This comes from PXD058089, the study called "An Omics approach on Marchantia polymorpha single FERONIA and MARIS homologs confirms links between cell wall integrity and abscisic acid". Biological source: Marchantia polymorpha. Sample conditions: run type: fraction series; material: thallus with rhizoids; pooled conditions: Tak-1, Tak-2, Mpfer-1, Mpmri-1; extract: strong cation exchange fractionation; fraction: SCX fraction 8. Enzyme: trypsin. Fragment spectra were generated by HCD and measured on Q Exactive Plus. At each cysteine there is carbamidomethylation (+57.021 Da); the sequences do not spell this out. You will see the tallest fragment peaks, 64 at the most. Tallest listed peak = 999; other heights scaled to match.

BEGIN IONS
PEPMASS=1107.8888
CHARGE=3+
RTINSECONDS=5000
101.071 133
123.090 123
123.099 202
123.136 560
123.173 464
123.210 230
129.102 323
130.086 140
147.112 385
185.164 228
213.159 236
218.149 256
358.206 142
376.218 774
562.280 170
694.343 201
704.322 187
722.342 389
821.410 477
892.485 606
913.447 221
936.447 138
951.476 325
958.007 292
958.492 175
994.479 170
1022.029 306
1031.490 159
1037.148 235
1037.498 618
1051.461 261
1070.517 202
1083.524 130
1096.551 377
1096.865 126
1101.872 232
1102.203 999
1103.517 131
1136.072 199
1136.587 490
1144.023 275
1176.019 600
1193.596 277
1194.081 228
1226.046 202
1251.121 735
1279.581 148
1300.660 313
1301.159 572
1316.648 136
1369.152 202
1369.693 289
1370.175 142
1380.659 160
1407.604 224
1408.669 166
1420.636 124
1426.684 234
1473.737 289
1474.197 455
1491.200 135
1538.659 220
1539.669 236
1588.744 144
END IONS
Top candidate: IVEENHVDDEVQMPLFGGRPVIGVEADGTAK
Match probability: 90%
Modifications: none
Molecular formula: C144H229N39O49S
Calculated mass: 3320.6347 Da
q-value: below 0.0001
Neutral mass: 3320.645 Da
Identified fragments: 101.07 imm(Q); 129.10 y1-H2O; 130.09 y1-NH3; 147.11 y1; 185.16 a2; 213.16 b2; 218.15 y2; 358.21 y4-H2O; 376.22 y4; 562.28 y6; 704.32 b12²⁺; 722.34 b6; 821.41 b7; 892.49 y18²⁺; 936.45 b8; 958.01 y19²⁺; 1022.03 y20²⁺; 1051.46 b9; 1083.52 b19²⁺; 1101.87 prec-H2O³⁺; 1102.20 prec-NH3³⁺; 1136.07 y22²⁺; 1193.60 y23²⁺; 1251.12 y24²⁺; 1279.58 b11; 1300.66 y25²⁺; 1301.16 y25²⁺+i; 1380.66 b25²⁺; 1473.74 b27²⁺; 1538.66 b13; 1539.67 b13+i